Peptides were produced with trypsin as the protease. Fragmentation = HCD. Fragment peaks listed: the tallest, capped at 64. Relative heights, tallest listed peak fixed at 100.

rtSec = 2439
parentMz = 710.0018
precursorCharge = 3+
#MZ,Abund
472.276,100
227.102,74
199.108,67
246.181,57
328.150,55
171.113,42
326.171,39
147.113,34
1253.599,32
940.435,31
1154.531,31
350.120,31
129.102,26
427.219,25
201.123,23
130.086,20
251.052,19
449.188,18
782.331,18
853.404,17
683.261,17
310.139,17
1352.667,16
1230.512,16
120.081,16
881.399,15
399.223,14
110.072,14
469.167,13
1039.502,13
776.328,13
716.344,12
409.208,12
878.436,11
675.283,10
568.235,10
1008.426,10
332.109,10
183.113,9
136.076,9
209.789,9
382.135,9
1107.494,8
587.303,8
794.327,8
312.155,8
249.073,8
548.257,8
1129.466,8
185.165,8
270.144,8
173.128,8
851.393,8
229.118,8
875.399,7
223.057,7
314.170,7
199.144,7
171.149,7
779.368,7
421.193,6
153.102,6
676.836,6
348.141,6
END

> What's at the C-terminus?
K, that is, lysine.

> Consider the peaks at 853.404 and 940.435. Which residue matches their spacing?
Between the peaks lies a gap of 87.031, matching serine (S), for which the residue mass is 87.032.

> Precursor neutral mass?
2126.984 Da, which is the difference m/z − 1.00728 multiplied by 3.

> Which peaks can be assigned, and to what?
* 110.07 = imm(H)
* 129.10 = y1-H2O
* 130.09 = y1-NH3
* 147.11 = y1
* 171.11 = a2
* 171.15 = internal VV-CO
* 173.13 = internal VT-CO
* 183.11 = internal VT-H2O
* 199.11 = b2
* 199.14 = internal VV
* 201.12 = internal VT
* 223.06 = internal TC[Methylthio]-CO
* 227.10 = internal PE
* 229.12 = internal EV
* 246.18 = y2
* 249.07 = internal C[Methylthio]V
* 251.05 = internal TC[Methylthio]
* 310.14 = b3-H2O
* 314.17 = internal VVD
* 326.17 = internal PEV
* 328.15 = b3
* 332.11 = internal VTC[Methylthio]-H2O
* 348.14 = internal C[Methylthio]VV
* 350.12 = internal VTC[Methylthio]
* 382.14 = internal HED
* 399.22 = a4
* 409.21 = b4-H2O
* 427.22 = b4
* 449.19 = internal VTC[Methylthio]V
* 469.17 = internal SHED
* 472.28 = y4
* 587.30 = y5
* 675.28 = internal PEVTC[Methylthio]V
* 676.84 = y12++
* 716.34 = y6
* 776.33 = b7
* 851.39 = y15++
* 853.40 = y7
* 875.40 = b8
* 940.44 = y8
* 1039.50 = y9
* 1154.53 = y10
* 1253.60 = y11
* 1352.67 = y12

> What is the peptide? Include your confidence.
TPEVTC[Methylthio]VVVDVSHEDPEVK - 99%

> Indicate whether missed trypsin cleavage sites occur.
Missed cleavages: none.

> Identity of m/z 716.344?
That's y6 at m/z 716.344, in other words the last 6 residues (EDPEVK), charge 1+.

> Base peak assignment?
The ion at m/z 472.276 is y4, corresponding to the last 4 residues (PEVK), charge 1+.

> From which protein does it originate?
Immunoglobulin gamma-1 heavy chain (P0DOX5, Homo sapiens), residues 258 to 276; the same sequence is also encoded elsewhere (other genes: 1).